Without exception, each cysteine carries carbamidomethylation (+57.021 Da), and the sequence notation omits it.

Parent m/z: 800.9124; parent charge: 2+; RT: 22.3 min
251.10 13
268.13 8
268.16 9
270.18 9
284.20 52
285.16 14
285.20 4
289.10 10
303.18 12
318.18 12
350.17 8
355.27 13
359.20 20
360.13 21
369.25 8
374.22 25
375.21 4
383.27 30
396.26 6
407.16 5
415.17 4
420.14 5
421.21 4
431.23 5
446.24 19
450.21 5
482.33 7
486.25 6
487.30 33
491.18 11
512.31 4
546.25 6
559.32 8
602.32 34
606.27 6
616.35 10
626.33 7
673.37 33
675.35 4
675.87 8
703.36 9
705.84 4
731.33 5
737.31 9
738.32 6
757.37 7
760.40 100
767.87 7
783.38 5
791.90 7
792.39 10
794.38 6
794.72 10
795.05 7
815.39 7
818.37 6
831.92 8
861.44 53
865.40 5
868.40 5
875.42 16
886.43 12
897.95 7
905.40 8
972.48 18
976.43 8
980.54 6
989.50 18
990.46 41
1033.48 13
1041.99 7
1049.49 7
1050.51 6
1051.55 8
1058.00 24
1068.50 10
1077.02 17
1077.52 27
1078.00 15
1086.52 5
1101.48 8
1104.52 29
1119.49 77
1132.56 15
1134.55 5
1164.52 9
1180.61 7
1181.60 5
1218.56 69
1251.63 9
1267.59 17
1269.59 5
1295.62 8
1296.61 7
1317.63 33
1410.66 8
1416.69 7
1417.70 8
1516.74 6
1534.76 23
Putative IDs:
1) IAVVVEDDGSGLSPSR - 99%
Precursor error: -0.1 ppm
Share of listed intensity explained: 36%
Backbone bonds with an ion: 10 of 15
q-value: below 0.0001
Protein match: histidine kinase (cheA4, Q1D8X0)
Protein positions: 478-493
Species: Myxococcus xanthus
Precursor neutral mass: 1599.810 Da
Stretches of unproven order: I1-A2, E6-D7, G9-S10, P14-R16
Fragment annotation: [(270.18, "internal-AVV"), (284.20, "b3"), (355.27, "a4"), (359.20, "y3"), (369.25, "internal-AVVV"), (383.27, "b4"), (446.24, "y4"), (482.33, "b5"), (559.32, "y5"), (616.35, "y6"), (760.40, "y8"), (791.90, "precursor-18(2+)"), (875.42, "y9"), (1101.48, "y11-18"), (1119.49, "y11"), (1218.56, "y12"), (1317.63, "y13"), (1416.69, "y14"), (1417.70, "y14 13C")]
Apparently also in the isolation window: FVACQMKPAVYDQTSADIAAGR [z=3] - y3 303.18, b3 318.18, y4 374.22, y5 487.30, y6 602.32, b5 606.27, y7 673.37, b6 737.31, y9 861.44, y10 989.50, b10 1132.56, y12 1267.59, b11 1295.62, b12 1410.66, y15 1534.76

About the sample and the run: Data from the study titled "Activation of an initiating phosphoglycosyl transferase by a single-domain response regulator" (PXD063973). The sample comes from Myxococcus xanthus DK 1622. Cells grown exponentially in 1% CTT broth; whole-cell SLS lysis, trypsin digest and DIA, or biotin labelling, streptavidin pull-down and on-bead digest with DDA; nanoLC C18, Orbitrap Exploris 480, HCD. Sample details: strain: DK1622 background; material: cells. The protease used was trypsin. For these measurements the instrument was Orbitrap Exploris 480 and fragmentation was done by HCD.